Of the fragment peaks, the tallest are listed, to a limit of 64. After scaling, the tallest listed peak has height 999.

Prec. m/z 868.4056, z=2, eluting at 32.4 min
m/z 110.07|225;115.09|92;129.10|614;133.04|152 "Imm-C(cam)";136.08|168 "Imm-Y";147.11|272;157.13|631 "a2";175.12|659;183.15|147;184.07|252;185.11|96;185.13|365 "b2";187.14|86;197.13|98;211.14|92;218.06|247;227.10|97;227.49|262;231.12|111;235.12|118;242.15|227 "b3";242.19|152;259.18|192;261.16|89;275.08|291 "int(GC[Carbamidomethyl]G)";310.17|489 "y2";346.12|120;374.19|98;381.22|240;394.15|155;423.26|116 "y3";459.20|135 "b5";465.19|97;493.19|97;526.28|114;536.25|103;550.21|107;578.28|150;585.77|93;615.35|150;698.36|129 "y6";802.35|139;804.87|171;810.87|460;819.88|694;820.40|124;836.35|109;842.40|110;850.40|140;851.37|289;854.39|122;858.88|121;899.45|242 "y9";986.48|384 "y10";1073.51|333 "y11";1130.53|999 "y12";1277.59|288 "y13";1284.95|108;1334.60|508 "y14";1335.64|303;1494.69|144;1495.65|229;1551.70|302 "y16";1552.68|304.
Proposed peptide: AIGC[Carbamidomethyl]GFGSSGGSSSTIKY
Probability correct: 0.99
Modified residues: carbamidomethylation on C4
Elemental formula: C73H114N20O27S
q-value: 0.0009
Observed mass: 1734.797 Da
Termini: one end was not made by the enzyme
Stretches of unproven order: A1-I2, G10-S12, S13-T15, K17-Y18

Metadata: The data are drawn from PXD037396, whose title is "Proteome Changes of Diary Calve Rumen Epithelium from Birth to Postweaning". The sample analysed here came from Bos taurus. The sample: strain: Holstein; material: rumen epithelium. The digestion used trypsin. Fragmentation by HCD; spectra measured on Q Exactive HF.